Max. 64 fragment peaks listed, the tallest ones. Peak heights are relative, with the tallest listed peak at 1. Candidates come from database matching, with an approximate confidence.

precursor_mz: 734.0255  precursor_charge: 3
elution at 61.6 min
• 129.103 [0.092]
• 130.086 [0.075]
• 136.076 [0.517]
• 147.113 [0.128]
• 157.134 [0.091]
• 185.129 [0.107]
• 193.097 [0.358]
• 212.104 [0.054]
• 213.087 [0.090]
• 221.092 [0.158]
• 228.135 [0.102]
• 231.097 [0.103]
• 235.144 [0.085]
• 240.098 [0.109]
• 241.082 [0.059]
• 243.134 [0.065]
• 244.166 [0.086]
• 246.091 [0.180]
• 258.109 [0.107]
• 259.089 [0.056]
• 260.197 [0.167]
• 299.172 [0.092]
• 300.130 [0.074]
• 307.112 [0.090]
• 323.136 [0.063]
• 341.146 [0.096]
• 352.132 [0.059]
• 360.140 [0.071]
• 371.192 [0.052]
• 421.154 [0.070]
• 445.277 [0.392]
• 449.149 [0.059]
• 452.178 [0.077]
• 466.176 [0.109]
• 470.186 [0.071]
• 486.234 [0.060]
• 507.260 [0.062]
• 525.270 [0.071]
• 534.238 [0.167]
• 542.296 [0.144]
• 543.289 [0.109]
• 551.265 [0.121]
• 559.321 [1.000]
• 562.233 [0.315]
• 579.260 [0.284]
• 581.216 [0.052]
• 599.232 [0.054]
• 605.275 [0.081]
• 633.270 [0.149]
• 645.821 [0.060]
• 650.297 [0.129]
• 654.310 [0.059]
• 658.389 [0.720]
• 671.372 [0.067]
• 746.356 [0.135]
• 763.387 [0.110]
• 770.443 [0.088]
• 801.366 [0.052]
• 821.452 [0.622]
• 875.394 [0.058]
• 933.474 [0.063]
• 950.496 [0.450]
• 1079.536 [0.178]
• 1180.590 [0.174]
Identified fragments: 147.113 (y1); 260.197 (y2); 445.277 (y4); 559.321 (y5); 658.389 (y6); 821.452 (y7); 950.496 (y8); 1079.536 (y9); 1180.590 (y10); 221.092 (b2); 352.132 (b3); 466.176 (b4); 579.260 (b5); 650.297 (b6); 763.387 (b7); 129.103 (y1-H2O); 130.086 (y1-NH3); 542.296 (y5-NH3); 933.474 (y8-NH3); 645.821 (y11-H2O(2+)); 449.149 (b4-NH3); 562.233 (b5-NH3); 633.270 (b6-NH3); 746.356 (b7-NH3); 875.394 (b8-NH3); 193.097 (a2); 551.265 (a5); 157.134 (int IA-CO); 185.129 (int IA); 213.087 (int TE-H2O); 228.135 (int NI); 231.097 (int TE); 240.098 (int EQ-H2O); 243.134 (int LE); 246.091 (int MN); 258.109 (int EQ); 299.172 (int NIA); 300.130 (int NGQ); 360.140 (int TEE); 371.192 (int LEQ); 136.076 (immonium Y)
Possible sequences:
#1 GYMNIALEQTEEYVNGQLK 0.99
Error: +1.3 ppm
Share of listed intensity explained: 82%
Bonds covered: 15 of 18
From protein: U6 snRNA-associated Sm-like protein LSm6 (LSM6, P62312)
Species: Homo sapiens
Residues the ladder does not order: G1-Y2, E8-Q9, G16-Q17

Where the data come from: The sample was obtained from Homo sapiens. Which fragmentation method? HCD.